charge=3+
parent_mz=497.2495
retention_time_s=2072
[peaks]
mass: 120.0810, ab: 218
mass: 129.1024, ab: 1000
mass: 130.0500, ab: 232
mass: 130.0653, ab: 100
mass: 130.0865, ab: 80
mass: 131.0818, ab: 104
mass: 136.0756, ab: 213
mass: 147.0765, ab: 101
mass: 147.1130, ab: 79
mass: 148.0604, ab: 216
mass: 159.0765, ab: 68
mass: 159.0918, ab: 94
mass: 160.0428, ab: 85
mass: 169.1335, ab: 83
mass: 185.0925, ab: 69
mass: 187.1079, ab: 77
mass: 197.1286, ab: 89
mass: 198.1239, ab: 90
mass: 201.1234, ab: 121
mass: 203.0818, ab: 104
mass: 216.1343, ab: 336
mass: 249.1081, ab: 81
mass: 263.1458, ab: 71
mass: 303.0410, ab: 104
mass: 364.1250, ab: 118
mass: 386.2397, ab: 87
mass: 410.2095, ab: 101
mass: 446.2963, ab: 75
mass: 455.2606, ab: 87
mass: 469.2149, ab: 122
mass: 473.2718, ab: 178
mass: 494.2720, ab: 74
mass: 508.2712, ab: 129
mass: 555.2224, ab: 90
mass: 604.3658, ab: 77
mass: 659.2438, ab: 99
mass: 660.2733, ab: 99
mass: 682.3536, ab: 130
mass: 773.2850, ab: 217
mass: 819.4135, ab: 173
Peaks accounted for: {"b6": 773.2850, "imm Y": 136.0756, "y9^2": 473.2718, "b3-H2O": 364.1250, "b5": 659.2438, "y6": 604.3658, "y4": 446.2963}
Proposed peptide: EDHYNNLSASKVL [good, 90%]
Mods: none
Molecular formula: C64H100N18O23
Calculated monoisotopic mass: 1488.7209 Da
Precursor error: +3.9 ppm
Backbone bonds with an ion: 5 of 12
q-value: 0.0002
From protein: Keratin, type I cytoskeletal 19 (KRT19, P08727)
Protein positions: 388-400
Neutral mass: 1488.727 Da
Cleavage: one end was not made by the enzyme

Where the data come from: Sample source (organism): Homo sapiens. The sample: material: organoid conditioned medium; treatment: forskolin; dose: 10 µM; time: 24 h secretion after 5 days differentiation; extract: 10 kDa filtrate, endogenous peptides. Peptides were produced with trypsin as the protease. The instrument in this experiment was Q Exactive HF; ions were fragmented by HCD.